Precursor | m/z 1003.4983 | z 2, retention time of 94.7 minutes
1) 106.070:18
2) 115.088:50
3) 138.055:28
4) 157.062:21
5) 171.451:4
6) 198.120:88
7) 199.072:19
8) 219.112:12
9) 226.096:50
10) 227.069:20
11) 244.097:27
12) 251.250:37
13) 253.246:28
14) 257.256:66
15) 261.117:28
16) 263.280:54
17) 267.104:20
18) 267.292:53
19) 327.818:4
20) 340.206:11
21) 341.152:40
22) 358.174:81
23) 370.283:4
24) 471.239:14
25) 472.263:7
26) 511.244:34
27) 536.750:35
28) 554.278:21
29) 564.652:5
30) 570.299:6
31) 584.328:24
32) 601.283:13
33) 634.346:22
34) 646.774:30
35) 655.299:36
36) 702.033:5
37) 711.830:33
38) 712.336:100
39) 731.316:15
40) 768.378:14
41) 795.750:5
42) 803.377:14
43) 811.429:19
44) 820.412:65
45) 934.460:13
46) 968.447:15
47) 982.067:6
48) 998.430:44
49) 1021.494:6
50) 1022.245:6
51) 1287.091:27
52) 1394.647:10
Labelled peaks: 261.12 y2, 358.17 y3, 634.35 b3, 820.41 b5, 934.46 b6, 1021.49 b7, 244.10 y2-NH3, 341.15 y3-NH3, 803.38 b5-NH3
Interpretation: [+304.2071]-NTNDANSC[+57.0215]QIIIPQN (probable)
Monoisotopic mass: 2004.9859 Da | Share of listed intensity explained: 21% | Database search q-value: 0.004 | Measured neutral mass: 2004.982 Da | Stretches of unproven order: N1-N3, D4-A5, C8-I12, Q14-N15

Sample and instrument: The sample under study is from Cricetulus griseus. Conditions of this sample: run type: fraction series; strain: CHO-K1 GS; material: cells; extract: tryptic peptides, high pH reversed-phase fraction; fraction: fraction 2. Digestion of the proteins employed trypsin. Measured on timsTOF Pro.